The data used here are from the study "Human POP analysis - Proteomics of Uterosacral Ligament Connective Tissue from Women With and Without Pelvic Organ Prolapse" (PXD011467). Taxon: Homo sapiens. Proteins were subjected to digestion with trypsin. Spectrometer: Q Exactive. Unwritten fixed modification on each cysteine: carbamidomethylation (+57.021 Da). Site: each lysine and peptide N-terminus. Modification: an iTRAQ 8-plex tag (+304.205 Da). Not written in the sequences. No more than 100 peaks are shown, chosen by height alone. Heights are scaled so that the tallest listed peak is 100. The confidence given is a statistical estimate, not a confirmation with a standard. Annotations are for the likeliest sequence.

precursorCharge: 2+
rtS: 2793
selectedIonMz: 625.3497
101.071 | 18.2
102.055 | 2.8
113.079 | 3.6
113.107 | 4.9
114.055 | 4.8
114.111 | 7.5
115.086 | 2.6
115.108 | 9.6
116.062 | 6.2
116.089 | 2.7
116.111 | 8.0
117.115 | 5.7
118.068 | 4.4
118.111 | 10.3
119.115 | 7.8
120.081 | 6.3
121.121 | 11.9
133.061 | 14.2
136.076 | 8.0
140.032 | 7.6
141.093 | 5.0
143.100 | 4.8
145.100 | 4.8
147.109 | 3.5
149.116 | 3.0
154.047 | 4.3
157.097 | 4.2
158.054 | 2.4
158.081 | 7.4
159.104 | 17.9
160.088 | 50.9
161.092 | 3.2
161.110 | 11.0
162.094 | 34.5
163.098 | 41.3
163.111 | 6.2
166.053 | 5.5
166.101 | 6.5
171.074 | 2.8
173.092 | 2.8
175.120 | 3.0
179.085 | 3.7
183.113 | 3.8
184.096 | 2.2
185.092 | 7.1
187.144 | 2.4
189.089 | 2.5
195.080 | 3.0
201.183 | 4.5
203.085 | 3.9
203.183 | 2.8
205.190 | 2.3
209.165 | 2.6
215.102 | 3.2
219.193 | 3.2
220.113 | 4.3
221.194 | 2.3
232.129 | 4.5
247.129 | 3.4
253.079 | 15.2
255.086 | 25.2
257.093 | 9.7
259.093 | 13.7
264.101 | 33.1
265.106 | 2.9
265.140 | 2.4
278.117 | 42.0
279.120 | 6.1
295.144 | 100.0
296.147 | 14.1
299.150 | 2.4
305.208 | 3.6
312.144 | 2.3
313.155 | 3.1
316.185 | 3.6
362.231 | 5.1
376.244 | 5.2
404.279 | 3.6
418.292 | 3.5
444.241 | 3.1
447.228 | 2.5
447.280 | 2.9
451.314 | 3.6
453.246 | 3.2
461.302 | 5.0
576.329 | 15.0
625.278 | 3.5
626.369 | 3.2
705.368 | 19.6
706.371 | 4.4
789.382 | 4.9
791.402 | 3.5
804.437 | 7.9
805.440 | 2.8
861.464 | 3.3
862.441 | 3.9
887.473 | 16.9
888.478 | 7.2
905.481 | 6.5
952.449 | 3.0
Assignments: 133.061 y1, 232.129 y2, 362.231 b1, 461.302 b2, 576.329 b3, 705.368 b4, 804.437 b5, 905.481 b6, 215.102 y2-17, 887.473 b6-18, 102.055 immonium E, 113.107 reporter, 114.111 reporter, 115.108 reporter, 116.111 reporter, 117.115 reporter, 118.111 reporter, 119.115 reporter, 121.121 reporter, 706.371 b4 13C, 805.440 b5 13C, 888.478 b6-18 13C
Peptide candidates: {"GVDEVTIVN": "90%"}
Modifications: only the fixed ones
Chemical formula: C47[13C]7H92N13[15N]O19
Intensity explained: 21%
Neutral mass: 1248.685 Da
Cleavage: one end was not made by the enzyme